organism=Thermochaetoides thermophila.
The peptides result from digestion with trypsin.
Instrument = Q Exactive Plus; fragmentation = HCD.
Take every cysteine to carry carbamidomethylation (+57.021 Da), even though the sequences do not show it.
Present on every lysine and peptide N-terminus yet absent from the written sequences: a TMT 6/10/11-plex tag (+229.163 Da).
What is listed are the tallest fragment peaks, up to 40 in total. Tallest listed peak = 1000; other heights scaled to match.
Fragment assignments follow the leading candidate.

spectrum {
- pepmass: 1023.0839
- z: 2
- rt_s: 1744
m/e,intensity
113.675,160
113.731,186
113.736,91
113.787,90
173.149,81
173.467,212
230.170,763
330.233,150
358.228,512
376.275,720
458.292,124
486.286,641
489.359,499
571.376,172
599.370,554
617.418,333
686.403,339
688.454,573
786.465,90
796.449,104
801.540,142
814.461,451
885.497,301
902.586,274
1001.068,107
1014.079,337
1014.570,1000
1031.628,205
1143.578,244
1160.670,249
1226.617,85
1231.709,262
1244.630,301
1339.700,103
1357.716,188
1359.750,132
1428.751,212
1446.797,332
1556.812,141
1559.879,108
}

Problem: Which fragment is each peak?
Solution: {"376.275": "y1", "489.359": "y2", "617.418": "y3", "688.454": "y4", "801.540": "y5", "902.586": "y6", "1031.628": "y7", "1160.670": "y8", "1231.709": "y9", "1446.797": "y11", "1559.879": "y12", "358.228": "b1", "486.286": "b2", "599.370": "b3", "686.403": "b4", "814.461": "b5", "885.497": "b6", "1143.578": "b8", "1244.630": "b9", "1357.716": "b10", "1428.751": "b11", "1556.812": "b12", "796.449": "b5-H2O", "1226.617": "b9-H2O", "1339.700": "b10-H2O", "330.233": "a1", "458.292": "a2", "571.376": "a3", "786.465": "a5", "1014.079": "prec-H2O++", "1014.570": "prec-NH3++", "230.170": "cleaved tag"}

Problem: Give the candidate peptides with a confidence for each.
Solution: QQLSQAEETIAQLK
Match confidence: 99%

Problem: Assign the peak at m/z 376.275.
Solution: Ion: y1. m/z: 376.275. Corresponds to the last residue (K), charge 1+.

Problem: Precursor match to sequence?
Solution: Calc. m/z 1023.0858, error -1.8 ppm.

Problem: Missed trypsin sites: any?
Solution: None.